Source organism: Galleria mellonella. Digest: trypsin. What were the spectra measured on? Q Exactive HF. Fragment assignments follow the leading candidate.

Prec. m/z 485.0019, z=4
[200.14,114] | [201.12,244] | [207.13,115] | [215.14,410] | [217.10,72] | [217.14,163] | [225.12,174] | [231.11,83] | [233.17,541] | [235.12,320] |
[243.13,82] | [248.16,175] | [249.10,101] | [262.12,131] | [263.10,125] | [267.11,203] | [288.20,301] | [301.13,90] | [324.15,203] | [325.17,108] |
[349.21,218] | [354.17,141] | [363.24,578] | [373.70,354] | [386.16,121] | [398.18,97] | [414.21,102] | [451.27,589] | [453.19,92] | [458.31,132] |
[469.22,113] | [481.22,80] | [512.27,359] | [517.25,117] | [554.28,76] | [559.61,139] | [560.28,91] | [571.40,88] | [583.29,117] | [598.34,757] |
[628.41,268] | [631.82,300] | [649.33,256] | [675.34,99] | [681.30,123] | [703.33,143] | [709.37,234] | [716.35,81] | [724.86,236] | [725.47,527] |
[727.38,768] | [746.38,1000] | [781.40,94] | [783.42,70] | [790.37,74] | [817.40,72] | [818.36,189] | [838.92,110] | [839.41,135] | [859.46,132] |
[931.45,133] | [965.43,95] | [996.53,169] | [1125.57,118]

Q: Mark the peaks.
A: y_2 at 248.16; y_3 at 349.21; y_4 at 512.27; y_5 at 649.33; y_6 at 746.38; y_6++ at 373.70; y_7 at 859.46; y_8 at 996.53; y_9 at 1125.57; y_10++ at 631.82; y_11++ at 724.86; y_12++ at 781.40; y_13++ at 838.92; y_13+++ at 559.61; y_11-NH3++ at 716.35; a_2 at 233.17; int. PHY at 398.18; int. WHE at 453.19; int. HEHL at 517.25; y_13++ isotope at 839.41

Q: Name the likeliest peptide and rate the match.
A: LFN(deam)LWHEHLPHYTTK
Estimated probability: 85%
Alternatives: LFNLWHEHLPHYTTK isolated at M+1 (15%)
Either deamidation, or the instrument picked a heavier isotope.

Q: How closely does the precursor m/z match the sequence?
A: Calculated m/z 484.9981 implies an error of +7.9 ppm.